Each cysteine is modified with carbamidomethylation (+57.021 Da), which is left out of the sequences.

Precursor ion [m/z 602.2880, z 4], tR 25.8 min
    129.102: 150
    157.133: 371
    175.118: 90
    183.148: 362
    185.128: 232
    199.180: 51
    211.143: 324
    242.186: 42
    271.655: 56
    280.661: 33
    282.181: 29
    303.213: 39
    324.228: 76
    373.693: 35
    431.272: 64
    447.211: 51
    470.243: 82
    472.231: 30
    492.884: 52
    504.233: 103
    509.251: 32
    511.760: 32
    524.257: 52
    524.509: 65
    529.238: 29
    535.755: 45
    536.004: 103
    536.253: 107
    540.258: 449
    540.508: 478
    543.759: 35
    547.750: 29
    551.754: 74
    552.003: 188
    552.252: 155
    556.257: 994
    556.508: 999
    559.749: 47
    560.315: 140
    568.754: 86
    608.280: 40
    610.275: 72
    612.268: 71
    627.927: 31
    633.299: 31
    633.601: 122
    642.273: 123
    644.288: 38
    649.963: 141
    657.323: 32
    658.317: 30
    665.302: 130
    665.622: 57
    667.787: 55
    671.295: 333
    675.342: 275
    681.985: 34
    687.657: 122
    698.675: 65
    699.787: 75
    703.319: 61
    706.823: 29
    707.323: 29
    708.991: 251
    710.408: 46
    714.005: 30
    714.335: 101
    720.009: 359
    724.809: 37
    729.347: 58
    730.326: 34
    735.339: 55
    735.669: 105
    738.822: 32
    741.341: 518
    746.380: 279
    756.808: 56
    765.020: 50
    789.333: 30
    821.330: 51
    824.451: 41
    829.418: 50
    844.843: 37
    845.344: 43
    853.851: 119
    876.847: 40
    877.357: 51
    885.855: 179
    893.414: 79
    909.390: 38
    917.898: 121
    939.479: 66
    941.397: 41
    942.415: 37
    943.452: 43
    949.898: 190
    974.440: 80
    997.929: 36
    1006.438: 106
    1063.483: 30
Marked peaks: 556.508 (y18^4 iso1) | 556.257 (y18^4) | 741.341 (y18^3) | 157.133 (a2) | 671.295 (y16^3) | 746.380 (y6) | 675.342 (y5) | 708.991 (y17^3) | 185.128 (b2) | 949.898 (y15^2) | 885.855 (y14^2) | 560.315 (y4) | 642.273 (y10^2) | 633.601 (y15^3) | 917.898 (y15-CH4SO^2) | 853.851 (y14-CH4SO^2) | 1006.438 (y16^2) | 504.233 (y8^2) | 175.118 (y1) | 568.754 (y9^2) | 974.440 (y16-CH4SO^2) | 893.414 (y7) | 324.228 (internal-PLI) | 699.787 (y11^2) | 610.275 (y10-CH4SO^2) | 431.272 (y3) | 729.347 (y6-NH3) | 756.808 (y12^2) | 271.655 (y4-H2O^2) | 667.787 (y11-CH4SO^2) | 821.330 (y13^2) | 877.357 (y14-H2O^2 iso1) | 447.211 (y7^2) | 765.020 (y19^3) | 829.418 (y7-CH4SO) | 559.749 (y9-H2O^2) | 710.408 (internal-PLIKEE) | 876.847 (y14-H2O^2) | 303.213 (y2) | 724.809 (y12-CH4SO^2) | 997.929 (y16-NH3^2) | 373.693 (y6^2) | 280.661 (y4^2) | 789.333 (y13-CH4SO^2) | 472.231 (y8-CH4SO^2) | 658.317 (y5-NH3) | 282.181 (b3)
Ranked matches:
- LAPLIKEENDM[Oxidation]ENM[Oxidation]ADEQKR (secure, 99%)
Formula: C98H164N28O38S2
Theoretical neutral mass: 2405.1203 Da
Error: +1.1 ppm
Bond coverage: 19 of 19
Protein: Actin-related protein 7 (ARP7, Q12406)
Location: 197-216
Order taken from the database: none

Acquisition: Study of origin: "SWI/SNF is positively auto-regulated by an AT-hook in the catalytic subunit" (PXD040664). Taxonomy: Saccharomyces cerevisiae. Conditions of this sample: material: purified SWI/SNF complex bound to nucleosomes; treatment: BS3 crosslinking; dose: 115 uM BS3; time: 2 h crosslinking. Digestion: trypsin. Mass spectrometer LTQ Orbitrap Elite, fragmentation HCD.